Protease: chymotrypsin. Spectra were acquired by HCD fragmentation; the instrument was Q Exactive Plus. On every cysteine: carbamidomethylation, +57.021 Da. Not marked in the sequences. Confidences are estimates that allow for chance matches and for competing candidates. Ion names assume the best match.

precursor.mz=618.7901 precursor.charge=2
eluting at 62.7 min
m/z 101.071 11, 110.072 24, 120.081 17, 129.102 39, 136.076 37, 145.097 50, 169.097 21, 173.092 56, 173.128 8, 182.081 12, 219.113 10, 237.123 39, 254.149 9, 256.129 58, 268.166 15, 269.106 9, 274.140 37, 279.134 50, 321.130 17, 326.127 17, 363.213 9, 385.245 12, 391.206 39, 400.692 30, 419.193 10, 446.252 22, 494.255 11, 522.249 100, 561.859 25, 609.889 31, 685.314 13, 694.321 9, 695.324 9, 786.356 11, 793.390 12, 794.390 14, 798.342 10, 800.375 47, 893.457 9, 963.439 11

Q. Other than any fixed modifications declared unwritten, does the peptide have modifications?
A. No, none to report.

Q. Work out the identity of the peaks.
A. 110.072 H immonium, 136.076 Y immonium, 145.097 a2+, 173.092 b2+, 182.081 y1+, 254.149 int PVG, 256.129 b3-H2O+, 269.106 int HM, 274.140 b3+, 279.134 y2+, 326.127 int GHM, 391.206 int PVGH, 400.692 y7++, 419.193 b4-H2O+, 522.249 int PVGHM, 800.375 y7+, 963.439 y8+

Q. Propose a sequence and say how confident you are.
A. TATYPVGHMPY
Chance of being right: 99%
Other contenders: n/a

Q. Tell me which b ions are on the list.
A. b2 and b3.

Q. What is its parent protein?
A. Mineralization regulator ANKH (ANKH, Q9HCJ1), residues 280 to 290.

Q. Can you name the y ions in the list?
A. y1, y2, y7 and y8.